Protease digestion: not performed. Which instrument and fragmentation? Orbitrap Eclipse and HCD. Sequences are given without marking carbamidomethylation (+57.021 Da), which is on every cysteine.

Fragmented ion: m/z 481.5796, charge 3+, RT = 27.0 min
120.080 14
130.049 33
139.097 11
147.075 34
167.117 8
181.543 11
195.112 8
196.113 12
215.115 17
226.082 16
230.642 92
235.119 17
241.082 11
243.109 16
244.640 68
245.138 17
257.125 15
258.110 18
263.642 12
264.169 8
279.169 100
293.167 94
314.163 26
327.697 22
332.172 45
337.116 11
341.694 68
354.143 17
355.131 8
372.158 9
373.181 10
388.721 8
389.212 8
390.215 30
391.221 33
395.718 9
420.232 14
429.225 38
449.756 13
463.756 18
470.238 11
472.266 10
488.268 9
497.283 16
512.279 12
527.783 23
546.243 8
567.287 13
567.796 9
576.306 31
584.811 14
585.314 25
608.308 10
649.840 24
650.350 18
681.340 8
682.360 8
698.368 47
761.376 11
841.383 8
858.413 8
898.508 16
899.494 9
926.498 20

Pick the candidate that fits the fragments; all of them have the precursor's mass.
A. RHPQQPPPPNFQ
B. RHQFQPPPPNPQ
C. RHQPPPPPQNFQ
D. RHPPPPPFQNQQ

The answer is D.

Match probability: 0.99
Identified fragments: 120.08 [imm F]; 130.05 [y1-NH3]; 147.08 [y1]; 196.11 [b3++]; 244.64 [b4++]; 257.13 [y2-H2O]; 258.11 [y2-NH3]; 293.17 [b5++]; 332.17 [int. HPP]; 341.69 [b6++]; 372.16 [y3-NH3]; 390.22 [b7++]; 391.22 [b3]; 429.23 [int. HPPP]; 463.76 [b8++]; 470.24 [int. PPFQ]; 488.27 [b4]; 527.78 [b9++]; 584.81 [b10++]; 681.34 [int. PPPFQN]; 841.38 [y7-NH3]; 858.41 [y7]; 898.51 [a8]; 926.50 [b8]